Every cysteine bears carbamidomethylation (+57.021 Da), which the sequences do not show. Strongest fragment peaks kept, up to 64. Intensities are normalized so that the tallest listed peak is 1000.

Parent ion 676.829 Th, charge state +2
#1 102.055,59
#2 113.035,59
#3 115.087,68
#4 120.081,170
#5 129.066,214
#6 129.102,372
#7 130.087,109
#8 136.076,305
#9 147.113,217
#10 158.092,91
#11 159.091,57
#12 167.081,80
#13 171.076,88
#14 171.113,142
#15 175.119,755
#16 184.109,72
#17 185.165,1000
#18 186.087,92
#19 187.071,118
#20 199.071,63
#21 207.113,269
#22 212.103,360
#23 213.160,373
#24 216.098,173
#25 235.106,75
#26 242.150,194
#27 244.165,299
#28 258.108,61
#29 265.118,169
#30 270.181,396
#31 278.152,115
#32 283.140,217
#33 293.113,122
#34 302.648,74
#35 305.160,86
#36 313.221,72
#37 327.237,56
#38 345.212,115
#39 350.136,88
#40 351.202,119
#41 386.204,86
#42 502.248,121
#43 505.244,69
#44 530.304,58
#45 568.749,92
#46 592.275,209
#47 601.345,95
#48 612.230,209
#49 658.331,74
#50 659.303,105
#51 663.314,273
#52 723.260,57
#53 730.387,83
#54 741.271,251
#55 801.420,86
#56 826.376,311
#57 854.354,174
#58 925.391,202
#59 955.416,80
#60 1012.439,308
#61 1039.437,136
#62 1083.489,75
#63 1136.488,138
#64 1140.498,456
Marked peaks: y1 +K = 147.113, y2 +P = 244.165, y3 +T = 345.212, y4 +C = 505.244, y5 +S = 592.275, y6 +A = 663.314, y7 +Y = 826.376, y8 +E = 955.416, y9 +G = 1012.439, y11 +GA = 1140.498, b2 +VL = 213.160, b3 +G = 270.181, y1-H2O = 129.102, y1-NH3 = 130.087, a2 = 185.165, internal GA = 129.066, internal LG = 171.113, internal GAG = 186.087, internal GE = 187.071, internal YA-CO = 207.113, internal YA = 235.106, internal LGA = 242.150, internal AGE = 258.108, internal EY-CO = 265.118, internal EY = 293.113, internal GEY = 350.136, E immonium = 102.055, Y immonium = 136.076
Proposed peptide: VLGAGEYASCTPK (prob. 0.99)
Share of listed intensity explained: 57%
Bonds covered: 11 of 12
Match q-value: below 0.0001
Source protein: Betaine aldehyde dehydrogenase (EmuJ_000904200, A0A068YA49)
Location: 383-395
Observed mass: 1351.643 Da
Order not shown by the fragments: V1-L2

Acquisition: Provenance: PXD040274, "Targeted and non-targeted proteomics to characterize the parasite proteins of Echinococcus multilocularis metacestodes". Taxon: Echinococcus multilocularis. The sample: material: metacestode vesicle tissue; method: nanoLC C18, Q Exactive, data-dependent label-free. Proteins were subjected to digestion with trypsin. MS/MS fragmentation: HCD.